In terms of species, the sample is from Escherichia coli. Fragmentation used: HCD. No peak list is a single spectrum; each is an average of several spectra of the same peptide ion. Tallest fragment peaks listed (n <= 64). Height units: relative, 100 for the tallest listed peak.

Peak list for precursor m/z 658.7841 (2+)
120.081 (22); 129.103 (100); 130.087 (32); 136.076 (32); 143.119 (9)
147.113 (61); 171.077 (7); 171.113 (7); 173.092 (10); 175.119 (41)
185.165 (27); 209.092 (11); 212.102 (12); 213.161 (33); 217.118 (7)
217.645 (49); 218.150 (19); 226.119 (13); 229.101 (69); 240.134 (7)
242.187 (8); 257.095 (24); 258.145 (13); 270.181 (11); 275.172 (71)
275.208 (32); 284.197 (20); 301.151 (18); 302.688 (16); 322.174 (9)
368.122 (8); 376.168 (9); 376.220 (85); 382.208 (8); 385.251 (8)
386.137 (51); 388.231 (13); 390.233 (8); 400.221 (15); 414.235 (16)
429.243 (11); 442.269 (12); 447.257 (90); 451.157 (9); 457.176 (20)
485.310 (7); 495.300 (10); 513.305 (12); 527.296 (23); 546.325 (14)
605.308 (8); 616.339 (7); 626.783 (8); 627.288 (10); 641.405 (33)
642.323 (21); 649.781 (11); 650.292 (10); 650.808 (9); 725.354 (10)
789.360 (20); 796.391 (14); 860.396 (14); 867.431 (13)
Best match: C[Pyro-carbamidomethyl]LEAAM[Oxidation]DHDKK, 0.99
Mods: cyclised carbamidomethylation on C1 and oxidation on M6 | Explained intensity: 40% | Bond coverage: 9 of 10 | Organism: Escherichia coli
Peaks accounted for: 147.113 y1; 275.208 y2; 390.233 y3; 527.296 y4; 642.323 y5; 789.360 y6; 860.396 y7; 257.095 b2; 386.137 b3; 457.176 b4; 129.103 y1-H2O; 130.087 y1-NH3; 725.354 y6-CH4SO; 796.391 y7-CH4SO; 867.431 y8-CH4SO; 229.101 a2; 626.783 precursor-CH4SO^2; 649.781 precursor-H2O^2; 368.122 internal-DHD; 627.288 precursor-CH4SO^2 iso1; 650.292 precursor-H2O^2 iso1